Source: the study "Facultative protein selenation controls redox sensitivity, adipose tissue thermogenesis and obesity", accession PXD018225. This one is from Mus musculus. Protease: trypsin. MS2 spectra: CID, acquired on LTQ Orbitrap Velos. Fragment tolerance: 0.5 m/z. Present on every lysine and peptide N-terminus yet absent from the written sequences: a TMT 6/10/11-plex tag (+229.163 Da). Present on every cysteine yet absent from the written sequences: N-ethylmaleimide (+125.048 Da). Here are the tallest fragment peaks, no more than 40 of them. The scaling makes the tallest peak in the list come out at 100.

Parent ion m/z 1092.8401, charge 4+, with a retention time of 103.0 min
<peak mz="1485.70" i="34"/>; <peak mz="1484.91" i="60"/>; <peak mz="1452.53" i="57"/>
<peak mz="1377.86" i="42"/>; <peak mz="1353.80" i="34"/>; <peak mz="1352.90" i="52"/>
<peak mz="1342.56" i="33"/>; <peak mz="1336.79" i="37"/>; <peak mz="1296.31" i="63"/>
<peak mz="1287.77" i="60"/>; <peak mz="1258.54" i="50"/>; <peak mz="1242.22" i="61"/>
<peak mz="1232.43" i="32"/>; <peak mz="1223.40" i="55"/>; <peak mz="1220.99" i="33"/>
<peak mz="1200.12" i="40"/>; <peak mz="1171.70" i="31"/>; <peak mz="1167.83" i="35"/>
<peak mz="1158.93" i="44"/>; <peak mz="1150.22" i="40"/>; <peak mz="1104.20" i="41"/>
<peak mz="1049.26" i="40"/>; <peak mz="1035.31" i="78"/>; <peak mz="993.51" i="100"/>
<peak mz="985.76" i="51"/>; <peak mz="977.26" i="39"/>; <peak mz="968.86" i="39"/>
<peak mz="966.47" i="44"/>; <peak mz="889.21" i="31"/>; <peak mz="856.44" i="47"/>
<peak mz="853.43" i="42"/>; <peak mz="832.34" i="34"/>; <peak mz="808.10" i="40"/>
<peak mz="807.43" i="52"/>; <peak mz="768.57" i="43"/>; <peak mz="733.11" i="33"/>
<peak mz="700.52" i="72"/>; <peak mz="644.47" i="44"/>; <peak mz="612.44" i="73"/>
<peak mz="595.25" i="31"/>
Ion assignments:
m/z 644.47: y6
m/z 856.44: y8
m/z 1035.31: y17^2
m/z 1167.83: y19^2
m/z 1232.43: y20^2
m/z 1296.31: y21^2
m/z 1352.90: y22^2
m/z 1452.53: y24^2
m/z 1258.54: y31^3
m/z 1342.56: y33^3
m/z 595.25: b3
m/z 853.43: b5
m/z 966.47: b6
m/z 612.44: b8^2
m/z 768.57: b11^2
m/z 1150.22: b17^2
m/z 1377.86: b21^2
m/z 1484.91: b23^2
Possible sequences:
- LHDEEIQELQAQIQEQHVQIDVDVSKPDLTAALR as its M+1 isotope, 75%
- LHDEEIQELQAQIQ(deam)EQHVQIDVDVSKPDLTAALR, 5%
Neutral mass: 4367.331 Da (M+1 peak)